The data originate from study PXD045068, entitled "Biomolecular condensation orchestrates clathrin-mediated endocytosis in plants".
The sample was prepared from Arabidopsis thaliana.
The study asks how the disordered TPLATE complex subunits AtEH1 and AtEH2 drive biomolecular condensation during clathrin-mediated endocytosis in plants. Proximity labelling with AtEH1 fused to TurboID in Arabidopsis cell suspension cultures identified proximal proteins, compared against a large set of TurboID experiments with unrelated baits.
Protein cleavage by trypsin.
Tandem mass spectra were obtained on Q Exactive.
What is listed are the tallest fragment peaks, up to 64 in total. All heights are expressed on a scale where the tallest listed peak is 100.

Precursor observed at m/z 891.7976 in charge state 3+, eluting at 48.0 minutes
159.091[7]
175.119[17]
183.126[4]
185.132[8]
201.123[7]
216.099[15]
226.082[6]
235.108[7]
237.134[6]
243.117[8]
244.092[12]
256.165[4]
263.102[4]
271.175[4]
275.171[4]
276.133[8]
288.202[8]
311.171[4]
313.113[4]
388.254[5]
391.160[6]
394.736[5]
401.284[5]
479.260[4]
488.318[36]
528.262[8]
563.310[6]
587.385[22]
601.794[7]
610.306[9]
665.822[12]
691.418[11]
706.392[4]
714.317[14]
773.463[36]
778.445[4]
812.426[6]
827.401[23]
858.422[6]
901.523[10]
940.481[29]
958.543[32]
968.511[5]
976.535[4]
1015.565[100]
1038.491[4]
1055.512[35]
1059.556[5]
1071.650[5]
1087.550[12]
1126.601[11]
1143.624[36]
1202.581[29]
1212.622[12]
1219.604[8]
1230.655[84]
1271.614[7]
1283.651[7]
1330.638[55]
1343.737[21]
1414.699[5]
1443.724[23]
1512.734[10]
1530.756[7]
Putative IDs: {"NESFVHIIDFQISQGGQWVSLIR": 0.99}
Precursor error: -0.0 ppm
Backbone bonds with an ion: 18 of 22
Measured neutral mass: 2672.371 Da
Residues whose order the peaks leave open: N1-E2, S3-H6
Fragment ions:
159.091[7] [imm W]
175.119[17] [y1+]
183.126[4] [?]
185.132[8] [?]
201.123[7] [int IS]
216.099[15] [a2+]
226.082[6] [b2-H2O+]
235.108[7] [int SF]
237.134[6] [int VH]
243.117[8] [?]
244.092[12] [b2+]
256.165[4] [?]
263.102[4] [int DF]
271.175[4] [y2-NH3+]
275.171[4] [?]
276.133[8] [int FQ]
288.202[8] [y2+]
311.171[4] [?]
313.113[4] [b3-H2O+]
388.254[5] [?]
391.160[6] [int DFQ]
394.736[5] [?]
401.284[5] [y3+]
479.260[4] [int HIID]
488.318[36] [y4+]
528.262[8] [b9++]
563.310[6] [y10-H2O++]
587.385[22] [y5+]
601.794[7] [b10++]
610.306[9] [?]
665.822[12] [b11++]
691.418[11] [?]
706.392[4] [?]
714.317[14] [b6+]
773.463[36] [y6+]
778.445[4] [?]
812.426[6] [?]
827.401[23] [b7+]
858.422[6] [b15++]
901.523[10] [y7+]
940.481[29] [b8+]
958.543[32] [y8+]
968.511[5] [?]
976.535[4] [?]
1015.565[100] [y9+]
1038.491[4] [b9-NH3+]
1055.512[35] [b9+]
1059.556[5] [?]
1071.650[5] [?]
1087.550[12] [?]
1126.601[11] [y10-NH3+]
1143.624[36] [y10+]
1202.581[29] [b10+]
1212.622[12] [?]
1219.604[8] [?]
1230.655[84] [y11+]
1271.614[7] [?]
1283.651[7] [?]
1330.638[55] [b11+]
1343.737[21] [y12+]
1414.699[5] [?]
1443.724[23] [b12+]
1512.734[10] [b13-H2O+]
1530.756[7] [b13+]